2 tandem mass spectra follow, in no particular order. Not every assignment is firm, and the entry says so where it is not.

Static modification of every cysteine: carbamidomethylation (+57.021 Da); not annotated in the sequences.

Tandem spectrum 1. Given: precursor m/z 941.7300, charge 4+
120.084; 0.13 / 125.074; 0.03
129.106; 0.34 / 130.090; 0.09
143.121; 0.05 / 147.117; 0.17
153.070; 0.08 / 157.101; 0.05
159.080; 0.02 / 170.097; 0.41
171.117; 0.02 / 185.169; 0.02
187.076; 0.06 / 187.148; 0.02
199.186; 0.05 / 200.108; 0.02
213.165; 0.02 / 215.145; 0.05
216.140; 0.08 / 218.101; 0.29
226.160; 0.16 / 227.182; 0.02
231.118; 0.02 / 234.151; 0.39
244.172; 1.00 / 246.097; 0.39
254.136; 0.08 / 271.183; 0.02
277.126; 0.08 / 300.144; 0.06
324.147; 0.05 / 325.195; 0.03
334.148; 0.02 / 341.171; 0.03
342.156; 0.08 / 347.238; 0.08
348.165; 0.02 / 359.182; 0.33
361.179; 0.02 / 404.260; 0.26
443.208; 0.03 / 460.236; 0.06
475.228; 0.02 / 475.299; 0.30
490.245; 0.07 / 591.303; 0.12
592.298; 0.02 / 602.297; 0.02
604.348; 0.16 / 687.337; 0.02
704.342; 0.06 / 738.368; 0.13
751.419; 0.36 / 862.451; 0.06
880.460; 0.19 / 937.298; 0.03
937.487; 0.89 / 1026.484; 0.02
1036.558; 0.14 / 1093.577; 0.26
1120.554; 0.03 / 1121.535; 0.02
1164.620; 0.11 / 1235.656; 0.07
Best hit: GHRDFIKNMITGTSQADCAVLIVAAGVGEFEAGISK picked at isotope +1
Estimated confidence: low
Next best: GHRDFIKN[Deamidated]MITGTSQADCAVLIVAAGVGEFEAGISK [very low]; GHRDFIKNMITGTSQ[Deamidated]ADCAVLIVAAGVGEFEAGISK [very low]
Explained peaks, taking the likeliest candidate: 460.236 is y9-H2O(2+) | 937.487 is y19-NH3(2+) | 1120.554 is b32(3+)

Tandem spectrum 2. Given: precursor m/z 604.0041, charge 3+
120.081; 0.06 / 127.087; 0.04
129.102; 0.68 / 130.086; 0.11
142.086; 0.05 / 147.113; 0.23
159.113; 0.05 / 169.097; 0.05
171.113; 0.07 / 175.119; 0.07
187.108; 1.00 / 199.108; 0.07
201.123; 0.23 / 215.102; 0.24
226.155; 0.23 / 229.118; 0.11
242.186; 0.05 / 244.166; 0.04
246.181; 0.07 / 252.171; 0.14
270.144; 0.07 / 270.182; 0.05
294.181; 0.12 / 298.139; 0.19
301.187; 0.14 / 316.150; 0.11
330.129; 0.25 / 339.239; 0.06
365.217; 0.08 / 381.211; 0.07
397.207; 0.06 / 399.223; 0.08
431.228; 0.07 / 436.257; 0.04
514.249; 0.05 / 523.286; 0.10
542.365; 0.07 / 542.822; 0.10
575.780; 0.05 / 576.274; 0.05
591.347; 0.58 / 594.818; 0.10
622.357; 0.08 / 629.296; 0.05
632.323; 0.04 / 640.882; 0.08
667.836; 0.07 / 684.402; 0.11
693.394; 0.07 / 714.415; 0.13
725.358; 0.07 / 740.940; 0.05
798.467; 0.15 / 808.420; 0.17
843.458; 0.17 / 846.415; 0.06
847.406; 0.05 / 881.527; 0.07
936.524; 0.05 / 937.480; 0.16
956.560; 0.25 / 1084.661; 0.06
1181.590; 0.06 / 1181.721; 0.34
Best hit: DVDISVPKIEGDLKGPK
Estimated confidence: high
Explained peaks: 129.102 is y1-H2O | 130.086 is y1-NH3 | 147.113 is y1 | 187.108 is a2 | 201.123 is IS internal | 215.102 is b2 | 226.155 is y2-H2O | 229.118 is DI internal | 242.186 is KI internal | 244.166 is y2 | 298.139 is DIS-H2O internal | 301.187 is y3 | 316.150 is DIS internal | 330.129 is b3 | 339.239 is PKI internal | 542.365 is y5 | 542.822 is y10(2+) | 591.347 is y11(2+) | 640.882 is y12(2+) | 684.402 is y13(2+) | 714.415 is y7 | 740.940 is y14(2+) | 843.458 is y8

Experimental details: The specimen is from Homo sapiens. Fragmentation | HCD.